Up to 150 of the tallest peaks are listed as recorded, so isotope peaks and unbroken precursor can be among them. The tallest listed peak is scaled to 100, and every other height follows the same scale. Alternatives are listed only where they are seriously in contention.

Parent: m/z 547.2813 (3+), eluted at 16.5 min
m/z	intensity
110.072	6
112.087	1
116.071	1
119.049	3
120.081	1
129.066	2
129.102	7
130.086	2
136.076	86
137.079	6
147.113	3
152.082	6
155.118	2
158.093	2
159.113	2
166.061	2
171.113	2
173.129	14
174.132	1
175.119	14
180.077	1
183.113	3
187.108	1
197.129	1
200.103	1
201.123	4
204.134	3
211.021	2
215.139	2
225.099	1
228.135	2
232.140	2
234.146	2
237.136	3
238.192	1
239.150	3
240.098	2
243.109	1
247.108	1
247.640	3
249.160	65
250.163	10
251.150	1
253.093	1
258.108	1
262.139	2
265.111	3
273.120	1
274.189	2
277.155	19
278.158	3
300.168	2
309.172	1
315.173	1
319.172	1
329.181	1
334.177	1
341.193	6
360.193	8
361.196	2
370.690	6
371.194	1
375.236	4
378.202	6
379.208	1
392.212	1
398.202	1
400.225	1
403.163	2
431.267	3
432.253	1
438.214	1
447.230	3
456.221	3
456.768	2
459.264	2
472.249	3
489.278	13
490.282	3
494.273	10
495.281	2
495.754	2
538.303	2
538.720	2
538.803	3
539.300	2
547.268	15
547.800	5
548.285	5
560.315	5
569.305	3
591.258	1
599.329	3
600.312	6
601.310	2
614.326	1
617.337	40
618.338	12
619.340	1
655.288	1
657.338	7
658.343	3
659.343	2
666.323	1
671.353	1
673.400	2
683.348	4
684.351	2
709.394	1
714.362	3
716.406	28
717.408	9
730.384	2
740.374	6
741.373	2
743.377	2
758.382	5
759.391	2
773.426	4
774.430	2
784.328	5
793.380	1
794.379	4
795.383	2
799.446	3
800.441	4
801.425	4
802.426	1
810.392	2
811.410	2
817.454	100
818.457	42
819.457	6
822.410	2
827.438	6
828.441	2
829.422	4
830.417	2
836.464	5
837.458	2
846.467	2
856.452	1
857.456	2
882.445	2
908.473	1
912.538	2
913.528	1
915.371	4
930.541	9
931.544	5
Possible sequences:
1. [Delta:H(2)C(2)]-VRPDYTAQNLDHGK | 0.35
Matched peaks: 110.072 [imm. H] | 112.087 [imm. R-NH3] | 129.102 [y1-H2O] | 130.086 [y1-NH3] | 136.076 [imm. Y] | 137.079 [imm. Y iso1] | 147.113 [y1] | 187.108 [y2-NH3] | 204.134 [y2] | 247.640 [b4(2+)] | 341.193 [y3] | 370.690 [b6-H2O(2+)] | 371.194 [b6-H2O(2+) iso1] | 438.214 [y4-H2O] | 456.221 [y4] | 494.273 [b4] | 495.281 [b4 iso1] | 569.305 [y5] | 657.338 [b5] | 658.343 [b5 iso1] | 659.343 [b5 iso2] | 666.323 [y6-NH3] | 683.348 [y6] | 684.351 [y6 iso1] | 740.374 [b6-H2O] | 741.373 [b6-H2O iso1] | 758.382 [b6] | 759.391 [b6 iso1] | 794.379 [y7-NH3] | 795.383 [y7-NH3 iso1] | 801.425 [a7] | 802.426 [a7 iso1] | 811.410 [y7] | 829.422 [b7] | 882.445 [y8]

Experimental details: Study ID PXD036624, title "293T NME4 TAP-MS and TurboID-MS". organism=Homo sapiens. Recorded for this sample: strain: HEK293T; material: cells; treatment: bait: NME4. Proteolysis was carried out with trypsin. Which instrument and fragmentation? Q Exactive HF and HCD.